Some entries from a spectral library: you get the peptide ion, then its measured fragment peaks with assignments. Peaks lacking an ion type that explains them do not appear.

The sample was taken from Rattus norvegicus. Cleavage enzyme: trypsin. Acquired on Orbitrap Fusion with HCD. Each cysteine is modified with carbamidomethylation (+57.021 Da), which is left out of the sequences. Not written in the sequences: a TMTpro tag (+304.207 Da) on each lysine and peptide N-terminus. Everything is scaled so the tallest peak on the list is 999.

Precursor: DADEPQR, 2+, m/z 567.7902
- 157.109 -- 15 [y1-H2O+]
- 158.093 -- 73 [y1-NH3+]
- 175.119 -- 645 [y1+]
- 187.072 -- 13 [int. AD]
- 198.124 -- 46 [int. PQ-CO]
- 209.093 -- 86 [int. EP-H2O]
- 226.119 -- 284 [int. PQ]
- 227.103 -- 17 [int. EP]
- 286.151 -- 96 [y2-NH3+]
- 303.178 -- 19 [y2+]
- 305.215 -- 16 [tag ion]
- 382.220 -- 45 [y3-H2O+]
- 383.204 -- 416 [y3-NH3+]
- 400.231 -- 999 [y3+]
- 420.242 -- 129 [b1+]
- 491.280 -- 64 [b2+]
- 511.264 -- 182 [y4-H2O+]
- 512.247 -- 27 [y4-NH3+]
- 529.274 -- 859 [y4+]
- 606.307 -- 452 [b3+]
- 627.276 -- 12 [y5-NH3+]
- 644.302 -- 28 [y5+]
- 707.354 -- 91 [a4+]
- 715.338 -- 490 [y6+]
- 735.349 -- 295 [b4+]
Probability: 0.99

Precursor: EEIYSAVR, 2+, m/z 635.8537
- 136.076 -- 287 [Y immonium]
- 143.118 -- 31 [int. AV-CO]
- 157.109 -- 32 [y1-H2O+]
- 158.093 -- 154 [y1-NH3+]
- 171.113 -- 27 [int. AV]
- 175.119 -- 999 [y1+]
- 215.140 -- 25 [int. EI-CO]
- 243.134 -- 42 [int. EI]
- 257.161 -- 115 [y2-NH3+]
- 258.145 -- 33 [int. SAV]
- 274.187 -- 104 [y2+]
- 277.155 -- 24 [int. IY]
- 305.215 -- 140 [tag ion]
- 328.198 -- 33 [y3-NH3+]
- 345.225 -- 86 [y3+]
- 432.257 -- 39 [y4+]
- 434.257 -- 97 [b1+]
- 535.306 -- 40 [a2+]
- 563.301 -- 338 [b2+]
- 595.320 -- 48 [y5+]
- 648.389 -- 37 [a3+]
- 676.384 -- 273 [b3+]
- 708.405 -- 282 [y6+]
- 811.450 -- 37 [a4+]
- 837.447 -- 226 [y7+]
- 839.448 -- 101 [b4+]
- 908.470 -- 38 [b5-H2O+]
- 926.481 -- 93 [b5+]
- 997.514 -- 45 [b6+]
Probability: 0.99

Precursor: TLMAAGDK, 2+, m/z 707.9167
- 305.215 -- 429 [tag ion]
- 378.268 -- 208 [a1+]
- 406.263 -- 999 [b1+]
- 451.321 -- 734 [y1+]
- 491.353 -- 173 [a2+]
- 501.337 -- 105 [b2-H2O+]
- 519.347 -- 643 [b2+]
- 566.349 -- 167 [y2+]
- 622.392 -- 147 [a3+]
- 623.370 -- 469 [y3+]
- 650.388 -- 810 [b3+]
- 693.429 -- 97 [a4+]
- 694.406 -- 394 [y4+]
- 721.425 -- 643 [b4+]
- 764.466 -- 39 [a5+]
- 765.443 -- 282 [y5+]
- 792.462 -- 335 [b5+]
- 849.483 -- 131 [b6+]
- 896.483 -- 215 [y6+]
- 964.513 -- 207 [b7+]
- 1009.567 -- 132 [y7+]
Probability: 0.99

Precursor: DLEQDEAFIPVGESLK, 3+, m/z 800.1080
- 120.081 -- 859 [F immonium]
- 169.134 -- 711 [int. PV-CO]
- 197.129 -- 264 [int. PV]
- 201.087 -- 101 [int. EA]
- 217.082 -- 47 [int. ES]
- 227.067 -- 118 [int. DE-H2O]
- 244.093 -- 308 [int. QD]
- 245.077 -- 409 [int. DE]
- 254.150 -- 182 [int. PVG]
- 305.215 -- 133 [tag ion]
- 316.115 -- 103 [int. DEA]
- 355.125 -- 111 [int. EQD-H2O]
- 373.136 -- 140 [int. EQD]
- 383.193 -- 111 [int. PVGE]
- 420.242 -- 389 [b1+]
- 451.321 -- 943 [y1+]
- 470.226 -- 50 [int. PVGES]
- 517.316 -- 99 [y7++]
- 533.326 -- 649 [b2+]
- 564.406 -- 322 [y2+]
- 634.375 -- 61 [a3+]
- 651.438 -- 349 [y3+]
- 662.370 -- 999 [b3+]
- 762.432 -- 50 [a4+]
- 772.418 -- 62 [b4-H2O+]
- 780.480 -- 80 [y4+]
- 790.428 -- 530 [b4+]
- 819.492 -- 51 [y5-H2O+]
- 837.501 -- 521 [y5+]
- 887.445 -- 57 [b5-H2O+]
- 905.455 -- 638 [b5+]
- 936.570 -- 116 [y6+]
- 1006.503 -- 71 [a6+]
- 1015.613 -- 47 [y7-H2O+]
- 1033.624 -- 586 [y7+]
- 1034.499 -- 475 [b6+]
- 1077.541 -- 101 [a7+]
- 1105.536 -- 734 [b7+]
- 1224.609 -- 126 [a8+]
- 1252.604 -- 250 [b8+]
Probability: 0.99

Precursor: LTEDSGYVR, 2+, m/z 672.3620
- 136.076 -- 426 [Y immonium]
- 158.093 -- 142 [y1-NH3+]
- 175.119 -- 693 [y1+]
- 231.098 -- 31 [int. TE]
- 235.145 -- 44 [int. YV-CO]
- 257.161 -- 164 [y2-NH3+]
- 263.140 -- 44 [int. YV]
- 274.189 -- 39 [y2+]
- 305.215 -- 120 [tag ion]
- 308.124 -- 123 [int. SGY]
- 390.304 -- 49 [a1+]
- 407.193 -- 29 [int. SGYV]
- 418.299 -- 109 [b1+]
- 494.273 -- 61 [y4+]
- 519.348 -- 29 [b2+]
- 563.294 -- 44 [y5-H2O+]
- 581.305 -- 999 [y5+]
- 648.392 -- 43 [b3+]
- 696.332 -- 167 [y6+]
- 763.416 -- 154 [b4+]
- 879.476 -- 29 [a6+]
- 907.472 -- 114 [b6+]
- 926.424 -- 53 [y8+]
- 1042.537 -- 31 [a7+]
- 1070.529 -- 31 [b7+]
Probability: 0.99